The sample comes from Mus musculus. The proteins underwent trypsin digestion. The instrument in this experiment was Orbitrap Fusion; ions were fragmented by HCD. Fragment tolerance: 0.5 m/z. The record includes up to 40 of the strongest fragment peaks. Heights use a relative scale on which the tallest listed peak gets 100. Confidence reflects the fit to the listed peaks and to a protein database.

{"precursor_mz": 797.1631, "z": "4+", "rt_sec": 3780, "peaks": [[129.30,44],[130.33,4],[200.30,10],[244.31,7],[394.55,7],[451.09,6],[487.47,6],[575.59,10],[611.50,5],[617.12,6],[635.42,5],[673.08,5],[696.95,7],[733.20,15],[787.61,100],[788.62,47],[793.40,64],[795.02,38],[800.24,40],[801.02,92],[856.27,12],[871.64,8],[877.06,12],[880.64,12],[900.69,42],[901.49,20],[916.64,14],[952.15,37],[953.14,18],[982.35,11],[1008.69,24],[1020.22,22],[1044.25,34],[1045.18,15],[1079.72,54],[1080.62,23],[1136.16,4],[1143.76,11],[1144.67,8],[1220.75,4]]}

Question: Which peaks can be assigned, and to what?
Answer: {"y5": 575.59, "y7 +PD": 787.61, "y7^2": 394.55, "y8 +I": 900.69, "y8^2": 451.09, "y17^2": 856.27, "y18^3 +H": 617.12, "y22^3": 733.20, "y24^2 +ED": 1220.75, "y26^3 +ST": 877.06, "y31^3": 1020.22, "b5": 487.47, "b16^2": 795.02, "b19^2 +TAA": 916.64, "b20^2 +A": 952.15, "b20^3": 635.42, "b21^2 +L": 1008.69, "b21^3": 673.08, "b22^2 +A": 1044.25, "b23^2 +A": 1079.72, "b24^2 +K": 1143.76, "y7 iso1": 788.62, "y8 iso1": 901.49}

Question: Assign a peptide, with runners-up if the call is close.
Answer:
1. KDSGVASTEDSSSSHITAAALAAKIPDSIISR (firm)